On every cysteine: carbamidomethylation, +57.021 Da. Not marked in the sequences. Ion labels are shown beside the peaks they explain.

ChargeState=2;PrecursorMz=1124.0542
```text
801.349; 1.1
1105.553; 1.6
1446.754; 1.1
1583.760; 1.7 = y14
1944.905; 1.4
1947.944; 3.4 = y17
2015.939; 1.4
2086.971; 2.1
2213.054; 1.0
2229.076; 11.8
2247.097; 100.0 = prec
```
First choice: LGEHNIEVLEGNEQFINAAK with a sodium ion in place of a proton (+21.982 Da) (unlocalised) [0.40]
Precursor neutral mass: 2246.094 Da

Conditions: The sample analysed here came from Homo sapiens. The peptides result from digestion with trypsin. Mass spectrometer used: Orbitrap Fusion Lumos. The peak lists were processed by MaxQuant, which moves fragments of known charge to their 1+ m/z.